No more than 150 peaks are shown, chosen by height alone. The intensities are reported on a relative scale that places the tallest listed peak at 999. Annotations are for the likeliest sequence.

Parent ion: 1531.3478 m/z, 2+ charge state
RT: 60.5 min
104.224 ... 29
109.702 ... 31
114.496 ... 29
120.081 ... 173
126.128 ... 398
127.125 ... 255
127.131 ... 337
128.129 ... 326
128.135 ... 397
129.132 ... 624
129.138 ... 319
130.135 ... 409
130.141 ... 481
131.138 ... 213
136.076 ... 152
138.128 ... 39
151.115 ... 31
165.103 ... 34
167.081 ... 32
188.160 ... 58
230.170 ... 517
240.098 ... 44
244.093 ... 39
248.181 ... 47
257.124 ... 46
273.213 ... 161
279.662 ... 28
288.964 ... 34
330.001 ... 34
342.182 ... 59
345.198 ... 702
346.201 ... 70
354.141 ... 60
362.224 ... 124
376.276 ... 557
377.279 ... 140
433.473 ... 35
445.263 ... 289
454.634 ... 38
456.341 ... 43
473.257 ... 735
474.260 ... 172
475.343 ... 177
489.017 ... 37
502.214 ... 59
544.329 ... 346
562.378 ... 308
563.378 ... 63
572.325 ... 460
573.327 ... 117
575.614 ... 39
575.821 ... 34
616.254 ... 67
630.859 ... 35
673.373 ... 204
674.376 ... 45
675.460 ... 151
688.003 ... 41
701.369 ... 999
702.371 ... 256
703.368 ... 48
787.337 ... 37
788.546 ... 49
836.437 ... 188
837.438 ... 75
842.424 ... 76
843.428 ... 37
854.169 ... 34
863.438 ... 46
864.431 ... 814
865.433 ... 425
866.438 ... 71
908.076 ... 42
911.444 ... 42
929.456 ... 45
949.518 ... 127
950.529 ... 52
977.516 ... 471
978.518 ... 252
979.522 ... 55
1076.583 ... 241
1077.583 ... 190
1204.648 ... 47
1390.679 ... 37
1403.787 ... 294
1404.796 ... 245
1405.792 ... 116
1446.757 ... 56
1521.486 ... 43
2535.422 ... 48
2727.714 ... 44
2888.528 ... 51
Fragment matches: 376.276 [y_1], 475.343 [y_2], 562.378 [y_3], 675.460 [y_4], 788.546 [y_5], 1403.787 [y_10], 345.198 [b_1], 473.257 [b_2], 572.325 [b_3], 701.369 [b_4], 864.431 [b_5], 977.516 [b_6], 1076.583 [b_7], 1204.648 [b_8], 1446.757 [b_10], 445.263 [a_2], 544.329 [a_3], 673.373 [a_4], 836.437 [a_5], 949.518 [a_6], 257.124 [int(QQ)], 342.182 [int(PPF)], 502.214 [int(PPFC(+57.02))], 616.254 [int(PPFC(+57.02)N)], 120.081 [imm F], 136.076 [imm Y], 230.170 [cleaved tag], 126.128 [tag reporter], 127.125 [tag reporter], 127.131 [tag reporter], 128.129 [tag reporter], 128.135 [tag reporter], 129.132 [tag reporter], 129.138 [tag reporter], 130.135 [tag reporter], 130.141 [tag reporter], 131.138 [tag reporter], 346.201 [b_1 M+1], 377.279 [y_1 M+1], 474.260 [b_2 M+1], 563.378 [y_3 M+1], 573.327 [b_3 M+1], 674.376 [a_4 M+1], 702.371 [b_4 M+1], 703.368 [b_4 M+2], 837.438 [a_5 M+1], 865.433 [b_5 M+1], 866.438 [b_5 M+2], 950.529 [a_6 M+1], 978.518 [b_6 M+1], 979.522 [b_6 M+2], 1077.583 [b_7 M+1], 1404.796 [y_10 M+1], 1405.792 [y_10 M+2]
Proposed peptides:
1) (+229.16)-DQVEYLVQQNVIPPFC(+57.02)NLLSVK(+229.16), confident
Elemental formula: C134[13C]8H227N31[15N]2O39S; Precursor mass error: +2.8 ppm; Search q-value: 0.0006; Observed mass: 3060.681 Da; Residues whose order the peaks leave open: Q9-N10, V11-I12, P13-N17

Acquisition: The biological source of the sample is Mus musculus. Enzyme: trypsin. Instrument and fragmentation method: Q Exactive, HCD.